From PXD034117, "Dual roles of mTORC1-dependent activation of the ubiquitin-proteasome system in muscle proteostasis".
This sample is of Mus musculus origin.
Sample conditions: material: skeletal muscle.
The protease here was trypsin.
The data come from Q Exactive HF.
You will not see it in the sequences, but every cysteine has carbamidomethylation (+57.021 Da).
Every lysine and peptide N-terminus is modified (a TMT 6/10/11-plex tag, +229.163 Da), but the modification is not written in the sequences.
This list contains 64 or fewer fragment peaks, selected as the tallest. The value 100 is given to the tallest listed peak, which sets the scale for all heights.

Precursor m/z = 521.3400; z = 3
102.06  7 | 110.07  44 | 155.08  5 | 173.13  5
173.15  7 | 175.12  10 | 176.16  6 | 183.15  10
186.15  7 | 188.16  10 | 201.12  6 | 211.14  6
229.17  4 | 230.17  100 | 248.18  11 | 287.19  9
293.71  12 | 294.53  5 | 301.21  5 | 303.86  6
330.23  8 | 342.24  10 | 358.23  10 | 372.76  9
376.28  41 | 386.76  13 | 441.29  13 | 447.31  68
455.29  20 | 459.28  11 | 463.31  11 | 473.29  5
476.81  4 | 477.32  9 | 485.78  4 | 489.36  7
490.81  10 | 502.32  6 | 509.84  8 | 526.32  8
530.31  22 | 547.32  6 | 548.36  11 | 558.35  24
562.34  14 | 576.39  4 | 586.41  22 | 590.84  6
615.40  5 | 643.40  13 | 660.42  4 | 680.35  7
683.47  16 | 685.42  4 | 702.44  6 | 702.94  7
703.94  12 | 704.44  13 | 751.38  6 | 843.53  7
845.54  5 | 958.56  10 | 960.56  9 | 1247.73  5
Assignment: GATAIKDAK (prob. 0.90)
PTMs: only the fixed ones
Share of listed intensity explained: 42%
Bonds covered: 8 of 8
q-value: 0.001
Source protein: Phosphoglycerate mutase 2 (Pgam2, O70250)
Protein's organism: Mus musculus
Fragment ions:
102.06  7 [none] | 110.07  44 [none] | 155.08  5 [none] | 173.13  5 [none]
173.15  7 [none] | 175.12  10 [none] | 176.16  6 [none] | 183.15  10 [none]
186.15  7 [none] | 188.16  10 [none] | 201.12  6 [none] | 211.14  6 [none]
229.17  4 [none] | 230.17  100 [whole tag] | 248.18  11 [none] | 287.19  9 [b1]
293.71  12 [none] | 294.53  5 [none] | 301.21  5 [none] | 303.86  6 [none]
330.23  8 [a2] | 342.24  10 [none] | 358.23  10 [b2] | 372.76  9 [none]
376.28  41 [y1] | 386.76  13 [none] | 441.29  13 [none] | 447.31  68 [y2]
455.29  20 [none] | 459.28  11 [b3] | 463.31  11 [none] | 473.29  5 [none]
476.81  4 [none] | 477.32  9 [none] | 485.78  4 [none] | 489.36  7 [none]
490.81  10 [none] | 502.32  6 [a4] | 509.84  8 [none] | 526.32  8 [none]
530.31  22 [b4] | 547.32  6 [none] | 548.36  11 [none] | 558.35  24 [b7²⁺]
562.34  14 [y3] | 576.39  4 [none] | 586.41  22 [none] | 590.84  6 [none]
615.40  5 [a5] | 643.40  13 [b5] | 660.42  4 [none] | 680.35  7 [none]
683.47  16 [none] | 685.42  4 [none] | 702.44  6 [none] | 702.94  7 [none]
703.94  12 [none] | 704.44  13 [none] | 751.38  6 [none] | 843.53  7 [none]
845.54  5 [none] | 958.56  10 [none] | 960.56  9 [none] | 1247.73  5 [none]